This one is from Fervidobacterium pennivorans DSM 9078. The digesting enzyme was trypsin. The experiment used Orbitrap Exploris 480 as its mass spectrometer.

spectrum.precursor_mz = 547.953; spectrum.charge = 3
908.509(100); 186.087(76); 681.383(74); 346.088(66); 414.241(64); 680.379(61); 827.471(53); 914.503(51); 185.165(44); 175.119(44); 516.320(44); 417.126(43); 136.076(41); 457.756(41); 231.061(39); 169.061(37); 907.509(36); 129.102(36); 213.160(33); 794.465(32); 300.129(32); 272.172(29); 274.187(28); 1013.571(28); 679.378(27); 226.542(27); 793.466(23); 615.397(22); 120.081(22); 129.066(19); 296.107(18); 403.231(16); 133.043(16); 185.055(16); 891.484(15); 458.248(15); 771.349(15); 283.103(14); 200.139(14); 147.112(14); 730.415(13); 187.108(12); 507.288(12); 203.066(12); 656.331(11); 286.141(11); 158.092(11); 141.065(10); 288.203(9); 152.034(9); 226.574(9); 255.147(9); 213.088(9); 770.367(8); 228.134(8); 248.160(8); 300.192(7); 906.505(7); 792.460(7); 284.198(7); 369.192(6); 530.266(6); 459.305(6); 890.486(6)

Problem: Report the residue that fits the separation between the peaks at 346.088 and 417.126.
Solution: Between the peaks lies a gap of 71.038, matching alanine (A), for which the residue mass is 71.037.

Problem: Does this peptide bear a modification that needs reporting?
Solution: No modifications to list.

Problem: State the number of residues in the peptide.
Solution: Length: 16 residues.

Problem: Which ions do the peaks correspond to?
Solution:
m/z 158.092: y1-NH3
m/z 175.119: y1
m/z 203.066: a2
m/z 231.061: b2
m/z 284.198: int AVI
m/z 286.141: int DAV
m/z 300.192: int IVS
m/z 346.088: b3
m/z 414.241: y8 2+
m/z 417.126: b4
m/z 457.756: y9 2+
m/z 459.305: y4
m/z 507.288: y10 2+
m/z 516.320: y5
m/z 615.397: y6
m/z 730.415: y7
m/z 827.471: y8
m/z 914.503: y9
m/z 1013.571: y10

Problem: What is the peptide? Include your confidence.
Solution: DDDAVIVSPDVGGVKR
Match confidence: 99%

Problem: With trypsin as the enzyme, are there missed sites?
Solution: 1, after K15.